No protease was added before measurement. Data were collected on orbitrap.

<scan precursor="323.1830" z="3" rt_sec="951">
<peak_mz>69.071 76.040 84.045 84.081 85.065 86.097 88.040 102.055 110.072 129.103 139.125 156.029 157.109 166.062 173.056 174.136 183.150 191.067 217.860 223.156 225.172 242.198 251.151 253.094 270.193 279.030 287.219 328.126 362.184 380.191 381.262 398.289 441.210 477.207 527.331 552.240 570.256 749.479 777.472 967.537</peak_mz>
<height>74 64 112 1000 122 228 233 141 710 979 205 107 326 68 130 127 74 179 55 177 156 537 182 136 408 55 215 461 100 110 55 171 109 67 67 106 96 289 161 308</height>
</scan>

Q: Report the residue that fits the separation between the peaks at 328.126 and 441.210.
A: A gap of 113.084 fits leucine or isoleucine (L/I), residue mass 113.084.

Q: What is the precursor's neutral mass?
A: Applying (m/z − 1.00728) × 3 yields 966.527 Da.

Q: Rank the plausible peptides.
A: RIKEIHDG (0.99)

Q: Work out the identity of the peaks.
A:
| m/z | ion |
|---|---|
| 76.040 | y1 |
| 84.045 | imm(E-H2O) |
| 84.081 | imm(K-NH3) |
| 86.097 | imm(L/I) |
| 88.040 | imm(D) |
| 102.055 | imm(E) |
| 110.072 | imm(H) |
| 173.056 | y2-H2O |
| 191.067 | y2 |
| 242.198 | a2 |
| 270.193 | b2 |
| 328.126 | y3 |
| 362.184 | internal-EIH-H2O |
| 380.191 | internal-EIH |
| 381.262 | b3-NH3 |
| 398.289 | b3 |
| 441.210 | y4 |
| 527.331 | b4 |
| 552.240 | y5-H2O |
| 570.256 | y5 |
| 749.479 | a6 |
| 777.472 | b6 |
| 967.537 | parent |

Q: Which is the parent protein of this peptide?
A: 60S ribosomal export protein NMD3 (NMD3, Q96D46), residues 187 to 194.

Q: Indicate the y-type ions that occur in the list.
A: y1, y2, y3, y4 and y5.